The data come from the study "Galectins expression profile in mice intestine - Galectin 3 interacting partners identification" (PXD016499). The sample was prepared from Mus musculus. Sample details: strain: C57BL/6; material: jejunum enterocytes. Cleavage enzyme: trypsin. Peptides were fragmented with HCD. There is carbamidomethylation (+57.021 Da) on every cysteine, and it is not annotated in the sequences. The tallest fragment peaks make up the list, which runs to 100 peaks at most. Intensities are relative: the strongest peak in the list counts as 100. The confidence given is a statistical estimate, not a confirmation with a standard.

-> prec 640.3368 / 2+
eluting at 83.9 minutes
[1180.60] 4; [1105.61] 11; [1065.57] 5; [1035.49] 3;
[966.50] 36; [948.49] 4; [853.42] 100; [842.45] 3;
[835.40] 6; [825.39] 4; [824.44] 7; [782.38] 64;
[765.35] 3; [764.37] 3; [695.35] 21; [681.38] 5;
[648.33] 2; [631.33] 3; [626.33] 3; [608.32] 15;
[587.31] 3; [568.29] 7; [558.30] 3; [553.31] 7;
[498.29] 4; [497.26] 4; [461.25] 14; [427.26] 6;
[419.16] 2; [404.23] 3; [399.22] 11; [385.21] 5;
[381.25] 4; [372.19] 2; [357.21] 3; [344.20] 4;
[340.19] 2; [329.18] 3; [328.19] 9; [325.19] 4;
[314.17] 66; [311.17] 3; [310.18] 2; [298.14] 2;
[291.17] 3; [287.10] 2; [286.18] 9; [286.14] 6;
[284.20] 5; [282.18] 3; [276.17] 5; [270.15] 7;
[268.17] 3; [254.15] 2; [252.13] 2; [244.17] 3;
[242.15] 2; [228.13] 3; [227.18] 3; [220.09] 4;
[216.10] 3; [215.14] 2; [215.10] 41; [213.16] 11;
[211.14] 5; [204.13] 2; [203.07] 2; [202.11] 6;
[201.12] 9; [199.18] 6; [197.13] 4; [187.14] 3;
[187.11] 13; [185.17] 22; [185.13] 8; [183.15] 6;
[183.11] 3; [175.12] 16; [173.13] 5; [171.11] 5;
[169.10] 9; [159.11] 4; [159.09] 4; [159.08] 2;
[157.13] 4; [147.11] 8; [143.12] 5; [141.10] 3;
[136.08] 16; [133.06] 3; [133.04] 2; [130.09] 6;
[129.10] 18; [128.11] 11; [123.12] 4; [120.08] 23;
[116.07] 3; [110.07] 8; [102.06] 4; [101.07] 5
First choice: VDVIASSFGQTR [secure]
Mass error: +1.7 ppm
Intensity explained: 62%
Bond coverage: 11 of 11
Organism: Mus musculus
Termini: one end was not made by the enzyme
Assigned peaks:
175.12,y1
276.17,y2
404.23,y3
461.25,y4
608.32,y5
695.35,y6
782.38,y7
853.42,y8
966.50,y9
1065.57,y10
1180.60,y11
215.10,b2
314.17,b3
427.26,b4
498.29,b5
764.37,y7-H2O
765.35,y7-NH3
835.40,y8-H2O
948.49,y9-H2O
187.11,a2
286.18,a3
631.33,prec-H2O²⁺
157.13,internal-IA-CO
159.08,internal-AS
185.13,internal-IA
185.17,internal-VI-CO
213.16,internal-VI
284.20,internal-VIA
328.19,internal-DVI
101.07,Q immonium
120.08,F immonium